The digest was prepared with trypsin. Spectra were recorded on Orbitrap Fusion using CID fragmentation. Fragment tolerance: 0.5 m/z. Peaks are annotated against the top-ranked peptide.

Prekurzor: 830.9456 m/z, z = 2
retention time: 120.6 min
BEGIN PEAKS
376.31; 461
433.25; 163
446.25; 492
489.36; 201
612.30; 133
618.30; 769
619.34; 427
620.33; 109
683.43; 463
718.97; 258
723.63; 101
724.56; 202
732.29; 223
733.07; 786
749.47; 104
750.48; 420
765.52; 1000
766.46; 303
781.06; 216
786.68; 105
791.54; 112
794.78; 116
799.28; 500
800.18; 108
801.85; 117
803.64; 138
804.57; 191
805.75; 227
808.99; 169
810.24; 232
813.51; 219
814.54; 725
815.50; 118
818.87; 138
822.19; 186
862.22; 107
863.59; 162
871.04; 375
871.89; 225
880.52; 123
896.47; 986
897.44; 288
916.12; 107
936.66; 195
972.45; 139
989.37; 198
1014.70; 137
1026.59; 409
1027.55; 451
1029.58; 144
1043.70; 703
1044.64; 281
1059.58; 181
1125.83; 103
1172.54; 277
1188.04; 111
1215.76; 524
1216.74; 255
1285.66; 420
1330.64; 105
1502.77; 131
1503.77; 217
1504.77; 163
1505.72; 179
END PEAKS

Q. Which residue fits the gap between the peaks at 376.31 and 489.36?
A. The separation is 113.05, consistent with leucine or isoleucine (L/I) at residue mass 113.08.

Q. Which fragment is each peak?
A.
m/z 376.31: y1
m/z 489.36: y2
m/z 765.52: y4
m/z 880.52: y5
m/z 1043.70: y6
m/z 1215.76: y8
m/z 1330.64: y9
m/z 446.25: b2
m/z 618.30: b4
m/z 896.47: b6
m/z 1059.58: b7
m/z 1172.54: b8
m/z 1285.66: b9
m/z 1026.59: y6-NH3
m/z 822.19: prec-H2O++
m/z 766.46: y4 M+1
m/z 897.44: b6 M+1
m/z 1044.64: y6 M+1
m/z 1216.74: y8 M+1

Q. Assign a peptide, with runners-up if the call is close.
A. [+229.1629]-TDGDYDYLIK[+229.1629] (high)

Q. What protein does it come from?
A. Ras-related protein Rab-27B (RAB27B, O00194), residues 2 to 11.

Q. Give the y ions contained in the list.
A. y1, y2, y4, y5, y6, y8 and y9.

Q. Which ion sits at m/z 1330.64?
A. At m/z 1330.64: y9, corresponding to the last 9 residues (DGDYDYLIK), charge 1+.

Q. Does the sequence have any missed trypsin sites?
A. No missed sites.